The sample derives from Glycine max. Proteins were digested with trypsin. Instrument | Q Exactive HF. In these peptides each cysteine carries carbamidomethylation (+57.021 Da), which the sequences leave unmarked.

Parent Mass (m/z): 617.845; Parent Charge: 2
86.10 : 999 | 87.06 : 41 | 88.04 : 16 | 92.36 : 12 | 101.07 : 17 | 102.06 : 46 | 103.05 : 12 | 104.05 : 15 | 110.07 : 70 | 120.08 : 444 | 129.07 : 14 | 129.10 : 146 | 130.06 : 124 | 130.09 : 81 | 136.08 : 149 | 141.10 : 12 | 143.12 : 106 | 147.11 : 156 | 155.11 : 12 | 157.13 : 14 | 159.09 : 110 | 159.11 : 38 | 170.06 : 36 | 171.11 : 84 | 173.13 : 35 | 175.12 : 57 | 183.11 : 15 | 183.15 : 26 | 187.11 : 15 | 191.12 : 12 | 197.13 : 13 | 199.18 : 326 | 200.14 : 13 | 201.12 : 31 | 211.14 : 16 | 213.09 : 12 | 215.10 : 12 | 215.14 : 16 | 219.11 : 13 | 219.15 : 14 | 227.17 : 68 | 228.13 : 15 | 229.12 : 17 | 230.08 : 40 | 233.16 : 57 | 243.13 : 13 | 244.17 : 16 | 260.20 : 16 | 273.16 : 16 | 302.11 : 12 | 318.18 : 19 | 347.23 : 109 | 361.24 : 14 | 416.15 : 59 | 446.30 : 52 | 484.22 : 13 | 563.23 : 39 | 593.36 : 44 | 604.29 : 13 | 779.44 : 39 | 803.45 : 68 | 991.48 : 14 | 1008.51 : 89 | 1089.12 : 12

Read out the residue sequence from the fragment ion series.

The precursor, m/z 617.845 with charge state 2+, has neutral mass 1233.675 Da.

From the C-terminus, the y series, with water plus one proton (19.018) as its origin:
y1 147.11: +128.09 = K
y2 260.20: +113.09 = L/I
y3 347.23: +87.03 = S
y4 446.30: +99.07 = V
y5 593.36: +147.06 = F
y6 779.44: +186.08 = W
y8 1008.51: +229.07 = a gap that could be D + N
From the end of the y ladder to the whole peptide (MH+): 226.17 = maybe L/I + L/I

So far the sequence reads (226.17 Da)(229.07 Da)WFVSLK, with masses in place of the unread parts. L stands for leucine or isoleucine, which have the same mass.

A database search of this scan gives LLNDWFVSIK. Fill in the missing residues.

226.17: LL, 226.168 by calculation
229.07: ND, 229.070 by calculation
Whole peptide: calculated 1233.676 Da, measured 1233.675.

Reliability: very high, 99%
Peak annotations: 86.10 (immonium L/I); 87.06 (immonium N); 88.04 (immonium D); 120.08 (immonium F); 129.10 (y1-H2O); 130.09 (y1-NH3); 147.11 (y1); 159.09 (immonium W); 159.11 (internal VS-CO); 173.13 (internal SI-CO); 183.11 (internal SI-H2O); 187.11 (internal VS); 199.18 (a2); 200.14 (internal LN-CO); 201.12 (internal SI); 227.17 (b2); 228.13 (internal LN); 230.08 (internal ND); 260.20 (y2); 302.11 (internal DW); 347.23 (y3); 416.15 (internal NDW); 446.30 (y4); 563.23 (internal NDWF); 593.36 (y5); 779.44 (y6); 1008.51 (y8)